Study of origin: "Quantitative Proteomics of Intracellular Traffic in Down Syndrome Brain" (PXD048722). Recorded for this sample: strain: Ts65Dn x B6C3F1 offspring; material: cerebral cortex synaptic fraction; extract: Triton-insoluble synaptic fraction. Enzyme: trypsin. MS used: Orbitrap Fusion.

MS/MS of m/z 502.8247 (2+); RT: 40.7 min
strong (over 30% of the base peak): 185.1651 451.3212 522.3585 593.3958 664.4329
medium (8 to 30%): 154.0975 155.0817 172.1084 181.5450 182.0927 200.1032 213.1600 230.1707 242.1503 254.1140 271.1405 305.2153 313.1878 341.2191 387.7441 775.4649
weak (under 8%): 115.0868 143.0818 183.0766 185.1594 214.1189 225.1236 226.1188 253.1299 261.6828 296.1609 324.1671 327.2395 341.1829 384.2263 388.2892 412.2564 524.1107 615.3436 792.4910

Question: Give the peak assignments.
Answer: y1 = 451.3212, y2 = 522.3585, y3 = 593.3958, y4 = 664.4329, y5 = 792.4910, b2 = 213.1600, b3 = 341.2191, b4 = 412.2564, y5-NH3 = 775.4649, a2 = 185.1651, int AA-CO = 115.0868, int AA = 143.0818, int QA-CO = 172.1084, int QA = 200.1032, int AAA = 214.1189, int LQ = 242.1503, int QAA = 271.1405, int LQA = 313.1878, int LQAA = 384.2263, whole tag = 305.2153

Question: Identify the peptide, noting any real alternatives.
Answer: VLQAAAK(+304.21)
How sure: confident, 98%

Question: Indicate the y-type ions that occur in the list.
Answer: y1, y2, y3, y4 and y5.

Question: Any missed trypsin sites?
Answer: None present.

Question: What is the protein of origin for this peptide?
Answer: V-type proton ATPase 116 kDa subunit a 1 (Atp6v0a1, Q9Z1G4), residues 289 to 295.